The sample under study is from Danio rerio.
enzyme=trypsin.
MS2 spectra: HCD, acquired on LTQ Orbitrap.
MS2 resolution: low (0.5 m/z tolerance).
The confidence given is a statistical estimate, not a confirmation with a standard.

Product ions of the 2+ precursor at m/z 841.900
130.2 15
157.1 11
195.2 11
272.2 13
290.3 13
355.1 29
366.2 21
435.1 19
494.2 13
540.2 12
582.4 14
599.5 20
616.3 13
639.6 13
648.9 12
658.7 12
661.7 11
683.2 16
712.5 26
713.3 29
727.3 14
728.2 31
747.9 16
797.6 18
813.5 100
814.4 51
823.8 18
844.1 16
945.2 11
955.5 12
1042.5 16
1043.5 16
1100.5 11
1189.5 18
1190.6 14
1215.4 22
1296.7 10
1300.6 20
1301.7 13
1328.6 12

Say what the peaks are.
[(355.1, "y4"), (366.2, "b3"), (494.2, "b4"), (728.2, "b6"), (955.5, "y9"), (1042.5, "y10"), (1189.5, "y11"), (1190.6, "y11 M+1"), (1215.4, "b10"), (1300.6, "y12-NH3 or a11"), (1328.6, "b11")]

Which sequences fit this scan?
* EVHQFSPFNEIHGAA, probability 99%

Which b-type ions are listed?
b3, b4, b6, b10 and b11.

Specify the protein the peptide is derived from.
Vitellogenin 2 (vtg2, Q1MTC4), residues 240 to 254.